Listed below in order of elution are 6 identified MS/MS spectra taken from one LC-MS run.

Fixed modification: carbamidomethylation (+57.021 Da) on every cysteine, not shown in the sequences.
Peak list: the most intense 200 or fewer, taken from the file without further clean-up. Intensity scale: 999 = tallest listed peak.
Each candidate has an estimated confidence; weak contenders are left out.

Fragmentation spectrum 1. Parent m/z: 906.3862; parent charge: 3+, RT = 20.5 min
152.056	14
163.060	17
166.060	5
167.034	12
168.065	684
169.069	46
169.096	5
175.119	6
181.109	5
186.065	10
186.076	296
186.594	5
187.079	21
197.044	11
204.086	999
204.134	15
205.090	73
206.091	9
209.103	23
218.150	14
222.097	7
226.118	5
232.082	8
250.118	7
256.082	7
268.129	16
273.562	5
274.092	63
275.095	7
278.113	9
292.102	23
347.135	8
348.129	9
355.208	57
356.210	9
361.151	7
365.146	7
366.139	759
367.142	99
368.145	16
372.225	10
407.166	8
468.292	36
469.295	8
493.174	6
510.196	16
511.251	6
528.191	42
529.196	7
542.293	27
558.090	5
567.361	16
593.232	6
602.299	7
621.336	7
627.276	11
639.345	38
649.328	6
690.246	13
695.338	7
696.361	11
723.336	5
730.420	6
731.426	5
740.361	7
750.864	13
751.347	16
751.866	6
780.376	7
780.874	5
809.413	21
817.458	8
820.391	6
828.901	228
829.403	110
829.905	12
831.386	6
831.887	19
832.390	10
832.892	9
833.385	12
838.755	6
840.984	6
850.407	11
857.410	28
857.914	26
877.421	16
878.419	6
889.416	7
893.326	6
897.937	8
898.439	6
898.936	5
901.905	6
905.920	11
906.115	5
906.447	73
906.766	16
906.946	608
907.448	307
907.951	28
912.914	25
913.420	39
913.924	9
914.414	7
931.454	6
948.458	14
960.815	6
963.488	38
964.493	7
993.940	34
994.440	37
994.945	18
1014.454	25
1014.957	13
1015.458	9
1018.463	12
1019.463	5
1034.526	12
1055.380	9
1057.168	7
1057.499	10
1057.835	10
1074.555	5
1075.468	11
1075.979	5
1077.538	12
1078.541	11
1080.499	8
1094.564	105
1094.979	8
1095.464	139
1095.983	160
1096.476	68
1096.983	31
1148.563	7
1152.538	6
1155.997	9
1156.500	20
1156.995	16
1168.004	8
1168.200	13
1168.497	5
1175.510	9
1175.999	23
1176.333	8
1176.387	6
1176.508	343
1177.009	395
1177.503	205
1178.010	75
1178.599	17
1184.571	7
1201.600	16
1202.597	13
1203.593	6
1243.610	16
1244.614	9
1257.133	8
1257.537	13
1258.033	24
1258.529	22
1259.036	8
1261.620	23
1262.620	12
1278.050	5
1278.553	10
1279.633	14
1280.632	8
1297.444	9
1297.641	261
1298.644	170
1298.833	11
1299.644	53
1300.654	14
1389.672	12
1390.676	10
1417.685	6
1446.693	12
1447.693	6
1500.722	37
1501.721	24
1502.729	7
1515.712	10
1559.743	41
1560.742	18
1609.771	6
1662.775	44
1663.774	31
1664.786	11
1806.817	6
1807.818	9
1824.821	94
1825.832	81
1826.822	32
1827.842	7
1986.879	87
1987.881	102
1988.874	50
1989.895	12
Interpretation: NYSYVIHAK plus an N-glycan near 1623 Da; its composition is open (90%)
Fragment matches: 204.086 HexNAc oxonium; 366.139 HexHexNAc oxonium; 168.065 HexNAc-2H2O oxonium; 186.076 HexNAc-H2O oxonium; 1297.641 Y1; 1298.644 Y1 M+1; 1094.564 Y0; 1987.881 Y5 M+1; 367.142 HexHexNAc oxonium M+1; 1824.821 Y4; 1986.879 Y5; 1825.832 Y4 M+1; 205.090 HexNAc oxonium M+1; 355.208 y3; 1299.644 Y1 M+2; 1988.874 Y5 M+2; 169.069 HexNAc-2H2O oxonium M+1; 1662.775 Y3; 528.191 Hex2HexNAc oxonium; 913.420 Y4²⁺ M+1; 963.488 y8-NH3; 994.440 Y5²⁺ M+1; 1500.722 Y2; 468.292 y4; 993.940 Y5²⁺; 1826.822 Y4 M+2; 1663.774 Y3 M+1; 912.914 Y4²⁺; 1501.721 Y2 M+1; 209.103 int(HA); 187.079 HexNAc-H2O oxonium M+1; 831.887 Y3²⁺; 994.945 Y5²⁺ M+2; 368.145 HexHexNAc oxonium M+2; 510.196 b4-H2O; 567.361 y5; 877.421 b7; 948.458 b8; 218.150 y2; 1300.654 Y1 M+3; 750.864 Y2²⁺; 1664.786 Y3 M+2; 627.276 b5; 832.390 Y3²⁺ M+1; 356.210 y3 M+1; 913.924 Y4²⁺ M+2; 206.091 HexNAc oxonium M+2; 832.892 Y3²⁺ M+2; 469.295 y4 M+1; 964.493 y8-NH3 M+1; 529.196 Hex2HexNAc oxonium M+1; 1502.729 Y2 M+2; 878.419 b7 M+1; 181.109 int(HA-CO)

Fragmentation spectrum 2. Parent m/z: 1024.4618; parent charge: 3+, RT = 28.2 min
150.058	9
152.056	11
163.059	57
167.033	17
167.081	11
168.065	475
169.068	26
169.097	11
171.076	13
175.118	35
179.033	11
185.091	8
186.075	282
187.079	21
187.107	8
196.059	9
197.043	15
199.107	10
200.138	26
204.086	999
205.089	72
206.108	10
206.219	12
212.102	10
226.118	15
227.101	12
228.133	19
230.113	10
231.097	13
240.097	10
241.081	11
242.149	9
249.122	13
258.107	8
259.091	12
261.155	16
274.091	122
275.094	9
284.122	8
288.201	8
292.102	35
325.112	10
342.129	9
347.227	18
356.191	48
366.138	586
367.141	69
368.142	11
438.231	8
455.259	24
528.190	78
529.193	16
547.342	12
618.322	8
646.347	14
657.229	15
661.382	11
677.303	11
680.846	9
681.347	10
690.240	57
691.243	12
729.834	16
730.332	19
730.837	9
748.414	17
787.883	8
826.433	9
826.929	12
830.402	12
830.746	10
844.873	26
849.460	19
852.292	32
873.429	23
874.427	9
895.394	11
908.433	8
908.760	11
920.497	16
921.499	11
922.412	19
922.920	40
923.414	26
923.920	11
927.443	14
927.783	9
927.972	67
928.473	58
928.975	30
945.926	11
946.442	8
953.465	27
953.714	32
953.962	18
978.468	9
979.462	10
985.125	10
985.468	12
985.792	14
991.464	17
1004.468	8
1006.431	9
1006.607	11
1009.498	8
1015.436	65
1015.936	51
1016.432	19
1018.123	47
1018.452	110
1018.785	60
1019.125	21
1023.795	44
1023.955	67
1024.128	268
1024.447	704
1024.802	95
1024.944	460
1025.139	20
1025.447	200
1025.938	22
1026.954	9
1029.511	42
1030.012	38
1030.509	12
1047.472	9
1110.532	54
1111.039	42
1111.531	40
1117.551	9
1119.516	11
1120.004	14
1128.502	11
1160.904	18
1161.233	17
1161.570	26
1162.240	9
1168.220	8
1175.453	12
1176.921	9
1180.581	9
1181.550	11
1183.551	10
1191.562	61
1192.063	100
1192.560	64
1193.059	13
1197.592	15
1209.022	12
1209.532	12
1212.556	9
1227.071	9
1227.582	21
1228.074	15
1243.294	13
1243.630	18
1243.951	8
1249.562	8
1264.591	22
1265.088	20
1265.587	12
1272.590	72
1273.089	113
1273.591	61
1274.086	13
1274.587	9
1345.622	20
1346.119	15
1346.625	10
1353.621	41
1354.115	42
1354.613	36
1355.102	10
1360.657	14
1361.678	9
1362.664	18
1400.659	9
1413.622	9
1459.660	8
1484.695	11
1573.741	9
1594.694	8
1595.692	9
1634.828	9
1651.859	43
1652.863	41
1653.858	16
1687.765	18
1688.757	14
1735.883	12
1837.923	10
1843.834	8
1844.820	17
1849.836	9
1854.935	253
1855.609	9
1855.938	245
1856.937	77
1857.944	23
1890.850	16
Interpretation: NLQVYNATSNSLTVK plus an N-glycan near 1420 Da; its composition is open (90%)
Fragment matches: 204.086 HexNAc oxonium; 1024.447 p³⁺; 366.138 HexHexNAc oxonium; 168.065 HexNAc-2H2O oxonium; 186.075 HexNAc-H2O oxonium; 1854.935 Y1; 1855.938 Y1 M+1; 1273.089 Y5²⁺ M+1; 1192.063 Y4²⁺ M+1; 528.190 Hex2HexNAc oxonium; 1856.937 Y1 M+2; 1272.590 Y5²⁺; 205.089 HexNAc oxonium M+1; 367.141 HexHexNAc oxonium M+1; 927.972 Y1²⁺; 1192.560 Y4²⁺ M+2; 1191.562 Y4²⁺; 1273.591 Y5²⁺ M+2; 928.473 Y1²⁺ M+1; 1110.532 Y3²⁺; 356.191 b3; 1651.859 Y0; 1111.039 Y3²⁺ M+1; 1029.511 Y2²⁺; 1652.863 Y0 M+1; 1111.531 Y3²⁺ M+2; 1030.012 Y2²⁺ M+1; 928.975 Y1²⁺ M+2; 169.068 HexNAc-2H2O oxonium M+1; 200.138 a2; 455.259 b4; 1857.944 Y1 M+3; 187.079 HexNAc-H2O oxonium M+1; 849.460 y8; 228.133 b2; 347.227 y3; 748.414 y7; 1653.858 Y0 M+2; 529.193 Hex2HexNAc oxonium M+1; 920.497 y9; 1197.592 y11; 1274.086 Y5²⁺ M+3; 1193.059 Y4²⁺ M+3; 1030.509 Y2²⁺ M+2; 547.342 y5; 921.499 y9 M+1; 368.142 HexHexNAc oxonium M+2; 661.382 y6; 242.149 int(LQ)

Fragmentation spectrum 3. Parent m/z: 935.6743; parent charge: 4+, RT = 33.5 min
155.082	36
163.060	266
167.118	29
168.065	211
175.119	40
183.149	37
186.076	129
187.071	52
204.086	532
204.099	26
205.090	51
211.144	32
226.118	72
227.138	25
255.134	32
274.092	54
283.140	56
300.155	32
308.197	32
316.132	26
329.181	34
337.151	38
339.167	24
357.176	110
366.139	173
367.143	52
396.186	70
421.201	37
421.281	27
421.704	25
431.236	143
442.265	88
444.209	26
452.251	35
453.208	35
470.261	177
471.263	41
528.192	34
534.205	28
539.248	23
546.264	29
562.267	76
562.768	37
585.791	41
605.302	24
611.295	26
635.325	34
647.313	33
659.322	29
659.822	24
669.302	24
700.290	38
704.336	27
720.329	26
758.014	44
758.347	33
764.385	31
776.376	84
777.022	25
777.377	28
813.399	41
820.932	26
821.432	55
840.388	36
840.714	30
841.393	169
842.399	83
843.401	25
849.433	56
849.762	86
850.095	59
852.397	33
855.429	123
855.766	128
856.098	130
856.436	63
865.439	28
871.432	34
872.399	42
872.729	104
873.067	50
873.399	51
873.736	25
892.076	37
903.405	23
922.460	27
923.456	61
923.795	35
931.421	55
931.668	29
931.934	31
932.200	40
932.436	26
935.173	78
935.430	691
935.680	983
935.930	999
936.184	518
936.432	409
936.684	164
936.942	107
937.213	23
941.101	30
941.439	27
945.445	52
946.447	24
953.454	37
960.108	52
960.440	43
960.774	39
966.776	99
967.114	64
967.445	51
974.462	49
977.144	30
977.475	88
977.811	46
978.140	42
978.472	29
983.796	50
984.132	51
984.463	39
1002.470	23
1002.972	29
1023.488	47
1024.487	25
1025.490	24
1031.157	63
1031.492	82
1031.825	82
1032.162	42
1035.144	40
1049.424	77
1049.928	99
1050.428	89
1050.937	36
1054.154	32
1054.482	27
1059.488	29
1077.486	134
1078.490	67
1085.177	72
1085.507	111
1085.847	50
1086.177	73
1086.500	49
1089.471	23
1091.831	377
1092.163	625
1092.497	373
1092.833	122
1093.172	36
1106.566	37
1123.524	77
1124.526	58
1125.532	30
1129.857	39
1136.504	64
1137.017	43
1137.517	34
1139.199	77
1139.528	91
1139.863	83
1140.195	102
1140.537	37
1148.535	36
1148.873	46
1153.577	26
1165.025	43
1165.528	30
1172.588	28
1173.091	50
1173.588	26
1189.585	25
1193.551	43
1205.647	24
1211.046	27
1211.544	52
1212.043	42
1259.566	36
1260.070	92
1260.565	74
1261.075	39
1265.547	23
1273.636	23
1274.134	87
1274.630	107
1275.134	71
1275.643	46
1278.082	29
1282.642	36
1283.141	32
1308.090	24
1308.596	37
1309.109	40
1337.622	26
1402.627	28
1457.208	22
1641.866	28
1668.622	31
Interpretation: QPQPN[+1378.4757]VSELVVGPLPHPSYM[+15.9949]R (90%)
Modifications: an N-glycan of composition HexNAc2Hex6 on N5 and oxidation on M20; Formula: C157H251N31O71S; Calculated monoisotopic mass: 3738.6704 Da; Bonds covered: 5 of 20; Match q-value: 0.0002; Stretches of unproven order: Q1-P2, Q3-V6, S7-V10, G12-M20
Fragment matches: 935.930 p⁴⁺ M+1; 935.680 p⁴⁺; 204.086 HexNAc oxonium; 936.184 p⁴⁺ M+2; 936.432 p⁴⁺ M+3; 168.065 HexNAc-2H2O oxonium; 366.139 HexHexNAc oxonium; 856.098 Y1³⁺ M+2; 186.076 HexNAc-H2O oxonium; 855.766 Y1³⁺ M+1; 855.429 Y1³⁺; 1085.507 Y5³⁺ M+1; 977.475 Y3³⁺ M+1; 1031.492 Y4³⁺ M+1; 1031.825 Y4³⁺ M+2; 1086.177 Y5³⁺ M+3; 1085.177 Y5³⁺; 226.118 b2; 1031.157 Y4³⁺; 856.436 Y1³⁺ M+3; 849.433 y15²⁺; 367.143 HexHexNAc oxonium M+1; 205.090 HexNAc oxonium M+1; 1085.847 Y5³⁺ M+2; 977.811 Y3³⁺ M+2; 978.140 Y3³⁺ M+3; 1032.162 Y4³⁺ M+3; 585.791 y10²⁺; 175.119 y1; 337.151 b3-NH3; 1282.642 Y1²⁺; 635.325 y11²⁺; 528.192 Hex2HexNAc oxonium; 647.313 b6-NH3; 308.197 int(PLP); 1283.141 Y1²⁺ M+1; 977.144 Y3³⁺; 605.302 y5-CH4SO; 1205.647 y11-CH4SO

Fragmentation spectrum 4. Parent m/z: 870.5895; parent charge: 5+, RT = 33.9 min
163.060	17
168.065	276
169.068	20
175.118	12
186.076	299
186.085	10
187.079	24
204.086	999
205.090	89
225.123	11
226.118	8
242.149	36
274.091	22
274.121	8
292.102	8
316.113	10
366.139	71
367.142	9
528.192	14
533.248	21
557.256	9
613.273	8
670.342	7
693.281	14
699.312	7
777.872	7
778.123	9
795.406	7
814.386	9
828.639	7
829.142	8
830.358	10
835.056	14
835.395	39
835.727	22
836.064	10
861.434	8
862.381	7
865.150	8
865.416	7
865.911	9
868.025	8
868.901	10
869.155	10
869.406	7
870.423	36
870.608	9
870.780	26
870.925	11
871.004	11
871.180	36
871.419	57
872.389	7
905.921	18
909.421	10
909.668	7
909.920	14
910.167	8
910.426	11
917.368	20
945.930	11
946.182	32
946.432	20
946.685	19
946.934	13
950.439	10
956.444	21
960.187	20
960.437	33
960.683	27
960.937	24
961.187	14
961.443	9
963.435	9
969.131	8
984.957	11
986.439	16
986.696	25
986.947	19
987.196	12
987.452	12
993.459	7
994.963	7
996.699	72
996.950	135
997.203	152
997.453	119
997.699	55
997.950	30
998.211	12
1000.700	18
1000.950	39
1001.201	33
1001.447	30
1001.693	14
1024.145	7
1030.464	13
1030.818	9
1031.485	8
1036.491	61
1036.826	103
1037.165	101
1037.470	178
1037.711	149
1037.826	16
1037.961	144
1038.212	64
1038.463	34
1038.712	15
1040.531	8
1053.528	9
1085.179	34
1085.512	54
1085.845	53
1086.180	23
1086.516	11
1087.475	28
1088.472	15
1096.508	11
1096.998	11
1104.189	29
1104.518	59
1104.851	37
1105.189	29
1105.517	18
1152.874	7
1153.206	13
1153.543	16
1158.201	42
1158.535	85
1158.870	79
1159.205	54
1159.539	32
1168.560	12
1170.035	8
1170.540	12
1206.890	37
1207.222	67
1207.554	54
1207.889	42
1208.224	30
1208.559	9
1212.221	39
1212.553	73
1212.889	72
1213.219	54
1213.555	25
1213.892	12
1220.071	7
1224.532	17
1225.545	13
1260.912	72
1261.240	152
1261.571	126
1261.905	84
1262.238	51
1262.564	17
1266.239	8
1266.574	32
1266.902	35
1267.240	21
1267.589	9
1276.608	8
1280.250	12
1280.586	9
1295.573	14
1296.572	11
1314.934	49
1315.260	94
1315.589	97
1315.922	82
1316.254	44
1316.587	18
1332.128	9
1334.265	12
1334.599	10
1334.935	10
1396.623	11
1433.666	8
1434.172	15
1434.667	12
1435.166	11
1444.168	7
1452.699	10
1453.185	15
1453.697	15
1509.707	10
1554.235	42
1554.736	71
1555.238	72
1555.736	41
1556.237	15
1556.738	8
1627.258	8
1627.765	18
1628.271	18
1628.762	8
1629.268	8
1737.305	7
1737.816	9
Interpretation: IQGEEIVFHDLN[+1444.5339]LTAHGISHCPTCR (90%)
Modifications: an N-glycan of composition HexNAc4Hex3Fuc1 on N12; Formula: C180H286N42O78S2; Calculated monoisotopic mass: 4347.9146 Da; Bonds covered: 10 of 24; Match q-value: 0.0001; Stretches of unproven order: I1-Q2, G3-D10, L11-L13, G17-I18, S19-H20, P22-C24
Fragment matches: 204.086 HexNAc oxonium; 186.076 HexNAc-H2O oxonium; 168.065 HexNAc-2H2O oxonium; 205.090 HexNAc oxonium M+1; 1158.535 Y3³⁺ M+1; 1158.870 Y3³⁺ M+2; 1212.553 Y4³⁺ M+1; 1212.889 Y4³⁺ M+2; 1555.238 Y1²⁺ M+2; 366.139 HexHexNAc oxonium; 1554.736 Y1²⁺ M+1; 1104.518 Y2³⁺ M+1; 1085.512 Y1+Fuc³⁺ M+1; 1213.219 Y4³⁺ M+3; 1159.205 Y3³⁺ M+3; 1085.845 Y1+Fuc³⁺ M+2; 1554.235 Y1²⁺; 1158.201 Y3³⁺; 1555.736 Y1²⁺ M+3; 1212.221 Y4³⁺; 1104.851 Y2³⁺ M+2; 242.149 b2; 1085.179 Y1+Fuc³⁺; 1104.189 Y2³⁺; 1105.189 Y2³⁺ M+3; 1087.475 y9; 187.079 HexNAc-H2O oxonium M+1; 1086.180 Y1+Fuc³⁺ M+3; 533.248 y4; 169.068 HexNAc-2H2O oxonium M+1; 917.368 y7; 986.947 y17-NH3²⁺ M+1; 1224.532 y10; 986.439 y17-NH3²⁺; 1088.472 y9 M+1; 1295.573 y11; 528.192 Hex2HexNAc oxonium; 693.281 y5; 909.920 Y4⁴⁺ M+2; 1225.545 y10 M+1; 987.452 y17-NH3²⁺ M+2; 175.118 y1; 1168.560 b10; 225.123 b2-NH3; 1396.623 y12; 1296.572 y11 M+1; 1452.699 Y0²⁺; 186.085 int(QG); 909.421 Y4⁴⁺; 316.113 int(GEE); 367.142 HexHexNAc oxonium M+1; 910.167 Y4⁴⁺ M+3; 909.668 Y4⁴⁺ M+1

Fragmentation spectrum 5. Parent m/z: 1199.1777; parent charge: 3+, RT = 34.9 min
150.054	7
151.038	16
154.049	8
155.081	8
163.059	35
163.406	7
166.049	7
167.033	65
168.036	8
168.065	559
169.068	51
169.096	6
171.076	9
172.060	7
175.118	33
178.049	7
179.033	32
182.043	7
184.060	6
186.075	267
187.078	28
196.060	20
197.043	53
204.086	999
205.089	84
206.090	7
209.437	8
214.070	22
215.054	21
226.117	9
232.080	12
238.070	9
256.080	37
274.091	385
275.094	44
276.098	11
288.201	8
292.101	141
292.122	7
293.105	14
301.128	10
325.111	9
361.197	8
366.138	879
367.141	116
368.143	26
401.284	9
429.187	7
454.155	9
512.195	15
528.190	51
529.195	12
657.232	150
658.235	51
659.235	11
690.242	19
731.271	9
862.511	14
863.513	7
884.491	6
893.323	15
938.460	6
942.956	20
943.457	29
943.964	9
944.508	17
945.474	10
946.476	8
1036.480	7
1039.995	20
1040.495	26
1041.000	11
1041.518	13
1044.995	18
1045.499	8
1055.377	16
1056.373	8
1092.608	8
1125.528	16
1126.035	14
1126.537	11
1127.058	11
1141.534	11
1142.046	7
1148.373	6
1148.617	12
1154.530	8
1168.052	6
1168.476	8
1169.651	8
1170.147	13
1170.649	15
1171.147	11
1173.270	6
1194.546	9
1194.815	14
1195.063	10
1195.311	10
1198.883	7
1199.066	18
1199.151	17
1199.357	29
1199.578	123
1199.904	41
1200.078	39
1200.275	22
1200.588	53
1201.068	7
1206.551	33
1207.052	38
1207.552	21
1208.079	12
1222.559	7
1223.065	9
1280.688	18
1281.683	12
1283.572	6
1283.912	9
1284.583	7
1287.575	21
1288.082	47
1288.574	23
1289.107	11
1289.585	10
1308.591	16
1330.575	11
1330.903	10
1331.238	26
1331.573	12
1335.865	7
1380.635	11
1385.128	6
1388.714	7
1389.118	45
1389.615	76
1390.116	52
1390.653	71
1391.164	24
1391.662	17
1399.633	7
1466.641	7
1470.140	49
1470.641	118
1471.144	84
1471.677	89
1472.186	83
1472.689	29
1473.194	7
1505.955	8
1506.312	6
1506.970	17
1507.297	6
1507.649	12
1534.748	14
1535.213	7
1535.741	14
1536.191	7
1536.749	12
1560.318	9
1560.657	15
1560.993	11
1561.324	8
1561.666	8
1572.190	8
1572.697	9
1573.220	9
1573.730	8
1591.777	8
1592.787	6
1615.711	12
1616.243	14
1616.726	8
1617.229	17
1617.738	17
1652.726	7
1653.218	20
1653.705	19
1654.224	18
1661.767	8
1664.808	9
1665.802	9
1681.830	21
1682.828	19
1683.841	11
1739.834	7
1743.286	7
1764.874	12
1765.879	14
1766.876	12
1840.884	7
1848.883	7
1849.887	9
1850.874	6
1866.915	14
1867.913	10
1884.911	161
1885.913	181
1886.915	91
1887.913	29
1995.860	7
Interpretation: TANDTSTEAYNLLLR plus an N-glycan near 1914 Da; its composition is open (90%)
Fragment matches: 204.086 HexNAc oxonium; 366.138 HexHexNAc oxonium; 168.065 HexNAc-2H2O oxonium; 274.091 NeuAc-H2O oxonium; 186.075 HexNAc-H2O oxonium; 1885.913 Y1 M+1; 1884.911 Y1; 657.232 HexHexNAcNeuAc oxonium; 292.101 NeuAc oxonium; 367.141 HexHexNAc oxonium M+1; 1886.915 Y1 M+2; 205.089 HexNAc oxonium M+1; 169.068 HexNAc-2H2O oxonium M+1; 528.190 Hex2HexNAc oxonium; 658.235 HexHexNAcNeuAc oxonium M+1; 1288.082 Y5²⁺ M+1; 275.094 NeuAc-H2O oxonium M+1; 1207.052 Y4²⁺ M+1; 1206.551 Y4²⁺; 175.118 y1; 1887.913 Y1 M+3; 943.457 Y1²⁺ M+1; 187.078 HexNAc-H2O oxonium M+1; 368.143 HexHexNAc oxonium M+2; 1288.574 Y5²⁺ M+2; 1287.575 Y5²⁺; 1207.552 Y4²⁺ M+2; 1681.830 Y0; 942.956 Y1²⁺; 1682.828 Y0 M+1; 1280.688 y11; 1125.528 Y3²⁺; 862.511 y7; 1126.035 Y3²⁺ M+1; 293.105 NeuAc oxonium M+1; 529.195 Hex2HexNAc oxonium M+1; 1281.683 y11 M+1; 659.235 HexHexNAcNeuAc oxonium M+2; 1683.841 Y0 M+2; 1126.537 Y3²⁺ M+2; 276.098 NeuAc-H2O oxonium M+2; 943.964 Y1²⁺ M+2; 863.513 y7 M+1; 206.090 HexNAc oxonium M+2

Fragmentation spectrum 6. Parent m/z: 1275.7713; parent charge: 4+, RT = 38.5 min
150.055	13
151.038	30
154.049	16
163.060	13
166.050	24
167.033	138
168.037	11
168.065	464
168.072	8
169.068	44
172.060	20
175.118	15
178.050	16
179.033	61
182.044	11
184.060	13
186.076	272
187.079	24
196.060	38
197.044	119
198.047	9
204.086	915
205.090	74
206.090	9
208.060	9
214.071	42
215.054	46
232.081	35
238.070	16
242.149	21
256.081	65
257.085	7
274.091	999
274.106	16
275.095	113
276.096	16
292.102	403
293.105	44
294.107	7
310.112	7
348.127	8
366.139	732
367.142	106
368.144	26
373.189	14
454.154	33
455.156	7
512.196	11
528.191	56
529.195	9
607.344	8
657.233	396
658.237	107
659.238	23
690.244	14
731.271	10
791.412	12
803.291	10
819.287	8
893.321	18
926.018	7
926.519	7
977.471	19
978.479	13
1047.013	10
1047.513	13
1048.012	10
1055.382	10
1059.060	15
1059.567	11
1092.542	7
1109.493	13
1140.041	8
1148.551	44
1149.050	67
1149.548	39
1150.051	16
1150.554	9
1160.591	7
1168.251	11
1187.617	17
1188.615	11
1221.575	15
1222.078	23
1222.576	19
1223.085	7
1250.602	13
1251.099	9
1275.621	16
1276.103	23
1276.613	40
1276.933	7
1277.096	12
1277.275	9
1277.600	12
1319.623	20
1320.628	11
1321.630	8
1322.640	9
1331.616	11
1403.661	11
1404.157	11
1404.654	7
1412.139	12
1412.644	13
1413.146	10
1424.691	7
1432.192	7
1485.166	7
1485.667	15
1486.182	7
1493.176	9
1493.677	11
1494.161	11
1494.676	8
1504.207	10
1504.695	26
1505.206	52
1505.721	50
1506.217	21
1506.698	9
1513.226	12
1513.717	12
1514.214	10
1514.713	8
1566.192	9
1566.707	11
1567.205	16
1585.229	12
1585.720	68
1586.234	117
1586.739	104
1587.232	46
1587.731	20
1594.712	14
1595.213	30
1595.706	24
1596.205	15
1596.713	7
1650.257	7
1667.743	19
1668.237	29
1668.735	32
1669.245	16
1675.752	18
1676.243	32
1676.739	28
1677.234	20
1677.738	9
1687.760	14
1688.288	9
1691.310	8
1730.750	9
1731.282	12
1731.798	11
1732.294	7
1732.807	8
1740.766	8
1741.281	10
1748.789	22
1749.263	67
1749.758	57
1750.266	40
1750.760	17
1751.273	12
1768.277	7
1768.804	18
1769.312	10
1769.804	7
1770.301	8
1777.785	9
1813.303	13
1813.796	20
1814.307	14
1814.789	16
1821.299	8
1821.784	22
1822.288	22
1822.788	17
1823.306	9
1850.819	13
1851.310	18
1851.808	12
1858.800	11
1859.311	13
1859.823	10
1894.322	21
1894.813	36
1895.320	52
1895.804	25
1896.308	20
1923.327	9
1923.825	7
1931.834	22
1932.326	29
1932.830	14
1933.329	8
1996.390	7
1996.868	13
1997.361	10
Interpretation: IQMLSFAGEPLPQN[+3007.0580]SSM[+15.9949]AR (90%)
Modifications: an N-glycan of composition HexNAc5Hex6Fuc1NeuAc3 on N14 and oxidation on M17; Formula: C204H331N33O112S2; Calculated monoisotopic mass: 5099.0661 Da; Bonds covered: 6 of 18; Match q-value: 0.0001; Stretches of unproven order: I1-Q2, L4-A7, G8-E9, P10-L11, P12-A18
Fragment matches: 274.091 NeuAc-H2O oxonium; 204.086 HexNAc oxonium; 366.139 HexHexNAc oxonium; 168.065 HexNAc-2H2O oxonium; 292.102 NeuAc oxonium; 657.233 HexHexNAcNeuAc oxonium; 186.076 HexNAc-H2O oxonium; 275.095 NeuAc-H2O oxonium M+1; 658.237 HexHexNAcNeuAc oxonium M+1; 367.142 HexHexNAc oxonium M+1; 205.090 HexNAc oxonium M+1; 1149.050 Y1²⁺ M+1; 528.191 Hex2HexNAc oxonium; 1148.551 Y1²⁺; 293.105 NeuAc oxonium M+1; 169.068 HexNAc-2H2O oxonium M+1; 1149.548 Y1²⁺ M+2; 368.144 HexHexNAc oxonium M+2; 187.079 HexNAc-H2O oxonium M+1; 659.238 HexHexNAcNeuAc oxonium M+2; 1222.078 Y1+Fuc²⁺ M+1; 242.149 b2; 1222.576 Y1+Fuc²⁺ M+2; 977.471 b9; 1187.617 b11; 1150.051 Y1²⁺ M+3; 276.096 NeuAc-H2O oxonium M+2; 1221.575 Y1+Fuc²⁺; 175.118 y1; 373.189 b3; 1412.644 Y4²⁺ M+1; 978.479 b9 M+1; 1047.513 Y0²⁺ M+1; 1412.139 Y4²⁺; 791.412 b7; 512.196 HexHexNAcFuc oxonium; 1188.615 b11 M+1; 1047.013 Y0²⁺; 1048.012 Y0²⁺ M+2; 1413.146 Y4²⁺ M+2; 529.195 Hex2HexNAc oxonium M+1; 294.107 NeuAc oxonium M+2; 1223.085 Y1+Fuc²⁺ M+3

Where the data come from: Digest: trypsin. Fragmentation | HCD.